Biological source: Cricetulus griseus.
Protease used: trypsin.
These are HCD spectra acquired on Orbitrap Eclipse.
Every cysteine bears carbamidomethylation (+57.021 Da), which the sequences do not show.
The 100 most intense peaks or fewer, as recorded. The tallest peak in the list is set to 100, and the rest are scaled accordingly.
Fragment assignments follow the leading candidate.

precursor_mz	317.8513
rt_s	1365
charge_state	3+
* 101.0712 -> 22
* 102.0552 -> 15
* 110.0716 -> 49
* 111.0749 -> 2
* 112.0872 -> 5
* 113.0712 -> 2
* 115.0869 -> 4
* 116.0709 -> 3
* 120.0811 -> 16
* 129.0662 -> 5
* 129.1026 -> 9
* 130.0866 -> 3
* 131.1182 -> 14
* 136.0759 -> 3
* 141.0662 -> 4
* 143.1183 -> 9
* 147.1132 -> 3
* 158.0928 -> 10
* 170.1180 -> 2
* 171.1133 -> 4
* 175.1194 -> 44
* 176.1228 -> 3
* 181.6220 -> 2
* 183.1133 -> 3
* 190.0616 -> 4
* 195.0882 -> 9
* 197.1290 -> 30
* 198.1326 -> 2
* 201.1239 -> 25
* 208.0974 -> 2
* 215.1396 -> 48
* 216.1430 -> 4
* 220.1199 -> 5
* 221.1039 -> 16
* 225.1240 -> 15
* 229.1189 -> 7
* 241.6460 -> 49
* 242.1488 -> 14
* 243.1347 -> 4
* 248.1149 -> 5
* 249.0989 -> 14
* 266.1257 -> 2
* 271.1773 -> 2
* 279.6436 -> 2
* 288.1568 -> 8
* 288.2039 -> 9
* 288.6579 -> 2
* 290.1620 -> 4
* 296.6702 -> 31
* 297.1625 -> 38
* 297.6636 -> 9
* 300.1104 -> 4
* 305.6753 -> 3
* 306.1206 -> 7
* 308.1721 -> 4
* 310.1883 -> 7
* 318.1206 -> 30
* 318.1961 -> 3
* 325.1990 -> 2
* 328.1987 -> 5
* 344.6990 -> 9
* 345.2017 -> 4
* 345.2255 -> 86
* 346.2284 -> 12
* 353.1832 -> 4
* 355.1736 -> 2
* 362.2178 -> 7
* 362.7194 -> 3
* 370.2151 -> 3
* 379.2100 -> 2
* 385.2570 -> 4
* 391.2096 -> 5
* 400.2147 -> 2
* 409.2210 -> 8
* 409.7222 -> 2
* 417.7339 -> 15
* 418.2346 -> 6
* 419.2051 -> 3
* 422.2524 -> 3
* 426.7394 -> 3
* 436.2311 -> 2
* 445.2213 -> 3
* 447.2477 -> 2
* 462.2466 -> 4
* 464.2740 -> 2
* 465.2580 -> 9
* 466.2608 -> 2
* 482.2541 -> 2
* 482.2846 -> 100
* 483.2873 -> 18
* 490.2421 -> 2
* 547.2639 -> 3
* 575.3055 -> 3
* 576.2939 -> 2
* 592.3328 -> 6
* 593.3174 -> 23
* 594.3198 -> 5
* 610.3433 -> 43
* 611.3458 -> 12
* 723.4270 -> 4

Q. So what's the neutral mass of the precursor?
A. It comes to 950.532 Da, via (m/z − 1.00728) × 3.

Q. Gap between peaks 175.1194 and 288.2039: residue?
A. Between the peaks lies a gap of 113.0845, matching leucine or isoleucine (L/I), for which the residue mass is 113.0841.

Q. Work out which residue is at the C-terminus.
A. Arginine, symbol R.

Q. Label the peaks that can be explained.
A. y1 (175.1194); y2 (288.2039); y3 (345.2255); y4 (482.2846); y4^2 (241.6460); y5 (610.3433); y5^2 (305.6753); y6 (723.4270); y6^2 (362.2178); y7^2 (426.7394); b2 (229.1189); y1-NH3 (158.0928); y2-NH3 (271.1773); y3-NH3 (328.1987); y4-H2O (464.2740); y4-NH3 (465.2580); y5-NH3 (593.3174); y5-NH3^2 (297.1625); y7-H2O^2 (417.7339); a2 (201.1239); int GL-CO (143.1183); int GL (171.1133); int HG (195.0882); int EL-CO (215.1396); int EL-H2O (225.1240); int LQ (242.1488); int EL (243.1347); int QH (266.1257); int HGL (308.1721); int LQH (379.2100); int LQHG (436.2311); imm. Q (101.0712); imm. E (102.0552); imm. H (110.0716); imm. R-NH3 (112.0872); imm. H isotope (111.0749); y1 isotope (176.1228); int EL-CO isotope (216.1430); y5-NH3^2 isotope (297.6636); y3 isotope (346.2284); y6^2 isotope (362.7194); y7-H2O^2 isotope (418.2346); y4-NH3 isotope (466.2608); y4 isotope (483.2873); y5-NH3 isotope (594.3198); y5 isotope (611.3458)

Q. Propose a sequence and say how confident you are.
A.
  VELQHGLR | 99%